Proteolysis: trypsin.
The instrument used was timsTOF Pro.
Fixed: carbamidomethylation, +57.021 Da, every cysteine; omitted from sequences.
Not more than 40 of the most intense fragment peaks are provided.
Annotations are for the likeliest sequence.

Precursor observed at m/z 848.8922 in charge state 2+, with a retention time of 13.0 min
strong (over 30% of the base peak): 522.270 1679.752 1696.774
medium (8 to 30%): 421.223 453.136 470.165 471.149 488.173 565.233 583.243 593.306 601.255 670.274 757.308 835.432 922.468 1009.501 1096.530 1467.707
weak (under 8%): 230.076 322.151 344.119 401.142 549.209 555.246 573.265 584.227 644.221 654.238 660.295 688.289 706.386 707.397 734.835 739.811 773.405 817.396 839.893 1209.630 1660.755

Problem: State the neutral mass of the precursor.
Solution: It comes to 1695.770 Da, via (m/z − 1.00728) × 2.

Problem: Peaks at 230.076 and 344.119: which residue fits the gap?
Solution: The separation is 114.043, consistent with asparagine (N) at residue mass 114.043.

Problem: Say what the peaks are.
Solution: 230.08 -> b2+; 322.15 -> y2+; 344.12 -> b3+; 401.14 -> b4+; 421.22 -> y3+; 470.17 -> b5-H2O+; 471.15 -> b5-NH3+; 488.17 -> b5+; 522.27 -> y4+; 573.27 -> a6+; 583.24 -> b6-H2O+; 584.23 -> b6-NH3+; 593.31 -> y5+; 601.26 -> b6+; 660.30 -> a7+; 670.27 -> b7-H2O+; 688.29 -> b7+; 706.39 -> y6+; 757.31 -> b8-H2O+; 835.43 -> y7+; 839.89 -> precursor-H2O++; 922.47 -> y8+; 1009.50 -> y9+; 1096.53 -> y10+; 1467.71 -> y14+; 1696.77 -> precursor+

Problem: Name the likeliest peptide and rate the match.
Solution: DNNGSISSSELATVM[Oxidation]R
Estimated probability: 99%
Not ruled out: none close